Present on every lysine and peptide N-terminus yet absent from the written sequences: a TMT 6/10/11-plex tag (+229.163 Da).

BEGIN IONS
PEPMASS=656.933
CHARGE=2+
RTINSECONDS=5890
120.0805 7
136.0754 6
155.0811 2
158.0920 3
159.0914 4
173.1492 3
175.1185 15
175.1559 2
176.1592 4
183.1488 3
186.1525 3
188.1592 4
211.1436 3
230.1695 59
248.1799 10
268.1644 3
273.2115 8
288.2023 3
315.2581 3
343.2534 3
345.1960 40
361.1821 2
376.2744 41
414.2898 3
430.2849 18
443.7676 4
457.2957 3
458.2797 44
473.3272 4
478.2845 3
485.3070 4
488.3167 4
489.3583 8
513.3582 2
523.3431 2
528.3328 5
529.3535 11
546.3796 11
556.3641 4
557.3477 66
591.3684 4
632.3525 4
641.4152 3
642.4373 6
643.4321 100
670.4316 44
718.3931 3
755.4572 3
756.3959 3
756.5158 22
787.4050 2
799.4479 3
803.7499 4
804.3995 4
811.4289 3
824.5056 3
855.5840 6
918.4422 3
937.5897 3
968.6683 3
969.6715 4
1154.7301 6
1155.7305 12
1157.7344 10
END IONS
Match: DLVLPGIK
Match confidence: 99%
Molecular formula: C56[13C]8H111N11[15N]2O15
Theoretical neutral mass: 1311.8532 Da
Explained intensity: 73%
Cleavages seen: 7 of 7
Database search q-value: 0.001
Species: Drosophila melanogaster
Precursor neutral mass: 1311.851 Da
Residues the ladder does not order: none
Explained peaks: 155.08: int PG, 183.15: int LP-CO, 211.14: int LP, 230.17: cleaved tag, 268.16: int LPG, 345.20: b1, 376.27: y1, 430.28: a2, 458.28: b2, 489.36: y2, 529.35: a3, 546.38: y3, 557.35: b3, 642.44: a4, 643.43: y4, 670.43: b4, 756.52: y5, 824.51: b6, 855.58: y6, 937.59: b7, 968.67: y7, 969.67: y7 isotope

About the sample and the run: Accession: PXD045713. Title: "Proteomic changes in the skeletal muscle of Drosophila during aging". Derived from Drosophila melanogaster. Sample conditions: run type: fraction series; strain: w1118; material: thorax (skeletal muscle), male; mixed conditions: age 1 week and 8 weeks; fraction: 2. Digestion of the proteins employed trypsin. Instrument and fragmentation method: Orbitrap Fusion, HCD.